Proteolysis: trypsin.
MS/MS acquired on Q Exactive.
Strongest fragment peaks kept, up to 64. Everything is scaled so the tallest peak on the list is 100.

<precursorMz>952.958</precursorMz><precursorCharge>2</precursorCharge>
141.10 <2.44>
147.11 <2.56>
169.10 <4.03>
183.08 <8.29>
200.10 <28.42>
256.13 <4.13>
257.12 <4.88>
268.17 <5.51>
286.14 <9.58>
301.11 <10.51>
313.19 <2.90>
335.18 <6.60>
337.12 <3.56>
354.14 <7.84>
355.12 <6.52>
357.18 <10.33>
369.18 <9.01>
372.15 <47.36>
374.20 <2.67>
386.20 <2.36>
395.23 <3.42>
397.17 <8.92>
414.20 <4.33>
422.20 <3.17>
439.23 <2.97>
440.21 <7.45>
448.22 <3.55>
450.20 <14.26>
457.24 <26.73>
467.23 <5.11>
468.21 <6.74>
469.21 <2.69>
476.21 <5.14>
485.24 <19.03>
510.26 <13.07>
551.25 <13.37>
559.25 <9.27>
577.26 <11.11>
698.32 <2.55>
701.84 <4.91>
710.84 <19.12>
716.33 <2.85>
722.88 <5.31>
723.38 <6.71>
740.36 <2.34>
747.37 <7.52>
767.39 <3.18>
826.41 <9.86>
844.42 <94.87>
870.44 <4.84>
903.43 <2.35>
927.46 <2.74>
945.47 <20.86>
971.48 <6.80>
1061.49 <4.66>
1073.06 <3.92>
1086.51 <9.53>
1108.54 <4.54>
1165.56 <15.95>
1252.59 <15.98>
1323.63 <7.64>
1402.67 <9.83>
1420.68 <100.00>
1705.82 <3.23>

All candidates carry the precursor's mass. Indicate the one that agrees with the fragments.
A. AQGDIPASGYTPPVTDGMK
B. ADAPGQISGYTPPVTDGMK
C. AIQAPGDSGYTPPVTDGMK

(A)

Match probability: 99%
Fragment annotation:
1420.68 y14
844.42 y8
372.15 b4
200.10 b2
457.24 a5
945.47 y9
710.84 y14++
485.24 b5
1252.59 y12
1165.56 y11
450.20 y4
551.25 y5
510.26 int PPVTD
577.26 int PASGYT
301.11 int QGD
826.41 y8-H2O
1402.67 y14-H2O
286.14 int GDI
183.08 b2-NH3
354.14 b4-H2O
1323.63 y13
747.37 y7
468.21 b5-NH3
335.18 y3
355.12 b4-NH3
476.21 int PASGY
467.23 b5-H2O
701.84 y14-H2O++
257.12 b3
1061.49 b11
1108.54 y10
414.20 int QGDI
256.13 int PAS
169.10 int PA
395.23 int TPPV
1705.82 y17
767.39 y15++
927.46 y9-H2O
469.21 b5-NH3 isotope
147.11 y1
141.10 int PA-CO
740.36 b8